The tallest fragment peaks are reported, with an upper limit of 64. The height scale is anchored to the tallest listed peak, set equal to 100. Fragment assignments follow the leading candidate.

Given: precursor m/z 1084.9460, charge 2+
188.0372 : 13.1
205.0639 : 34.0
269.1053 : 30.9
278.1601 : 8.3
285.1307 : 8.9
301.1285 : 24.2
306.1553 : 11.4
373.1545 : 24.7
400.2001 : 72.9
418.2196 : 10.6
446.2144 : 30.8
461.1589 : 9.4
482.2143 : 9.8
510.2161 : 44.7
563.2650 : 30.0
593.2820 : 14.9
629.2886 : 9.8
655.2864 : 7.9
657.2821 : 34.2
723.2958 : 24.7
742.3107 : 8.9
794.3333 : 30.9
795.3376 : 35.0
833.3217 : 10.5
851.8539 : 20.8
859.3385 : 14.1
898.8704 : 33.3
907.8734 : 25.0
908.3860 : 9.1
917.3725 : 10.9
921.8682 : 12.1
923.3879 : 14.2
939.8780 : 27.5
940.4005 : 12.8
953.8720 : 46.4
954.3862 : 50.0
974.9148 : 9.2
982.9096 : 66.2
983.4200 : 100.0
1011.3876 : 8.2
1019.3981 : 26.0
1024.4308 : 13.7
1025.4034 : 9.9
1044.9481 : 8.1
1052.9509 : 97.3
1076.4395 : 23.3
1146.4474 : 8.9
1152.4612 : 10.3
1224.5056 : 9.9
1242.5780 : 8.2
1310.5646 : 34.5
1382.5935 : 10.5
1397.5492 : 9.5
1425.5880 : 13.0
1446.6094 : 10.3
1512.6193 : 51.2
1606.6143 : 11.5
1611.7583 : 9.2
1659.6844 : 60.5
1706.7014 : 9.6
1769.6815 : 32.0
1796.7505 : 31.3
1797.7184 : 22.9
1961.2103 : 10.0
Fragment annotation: 400.20: y3 +HML, 563.27: y4 +Y, 723.30: y5 +C(cam), 794.33: y6 +A, 923.39: y7 +E, 1024.43: y8 +T, 1152.46: y9 +Q, 1310.56: y11 +SA, 1425.59: y12 +D, 1512.62: y13 +S, 1659.68: y14 +F, 1796.75: y15 +H, 898.87: y15²⁺, 982.91: y17²⁺ +PA, 205.06: b2 +GM(ox), 373.15: b4 +PA, 510.22: b5 +H, 657.28: b6 +F, 859.34: b8 +SD, 1446.61: b14, 1606.61: b15 +C(cam), 1769.68: b16 +Y, 953.87: b17²⁺ +H, 1019.40: b18²⁺ +M, 446.21: b5-CH4SO, 593.28: b6-CH4SO, 795.34: b8-CH4SO, 1382.59: b14-CH4SO, 629.29: a6, 1052.95: parent-CH4SO²⁺, 1076.44: parent-NH3²⁺, 269.11: HM internal, 301.13: YH internal, 306.16: PAH internal, 461.16: C(cam)YH internal, 655.29: PAHFSD internal, 983.42: y17²⁺ iso1
Peptide: GM(ox)PAHFSDSAQTEAC(cam)YHML
Est. probability: 99%
Next best: n/a
Modifications: oxidation on M2 and carbamidomethylation on C15 | Bond coverage: 15 of 18 | Source protein: Fermitin family homolog 3 (FERMT3, Q86UX7) | Residues: 180-198 | Observed mass: 2167.877 Da | Residues the ladder does not order: G1-M2, P3-A4, S9-A10

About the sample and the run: Organism(s): Homo sapiens. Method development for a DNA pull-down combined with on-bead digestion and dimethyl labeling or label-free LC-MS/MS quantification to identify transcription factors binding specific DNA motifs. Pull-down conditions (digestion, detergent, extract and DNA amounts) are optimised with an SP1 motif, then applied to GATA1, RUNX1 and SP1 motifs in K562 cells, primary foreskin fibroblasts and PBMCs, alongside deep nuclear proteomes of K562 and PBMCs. Conditions of this sample: material: peripheral blood mononuclear cell nuclear extract; treatment: none (nuclear proteome); extract: nuclear extract, FASP digest; method: label-free, SAX fractionation; fraction: SAX pH 5. Fragmentation: HCD.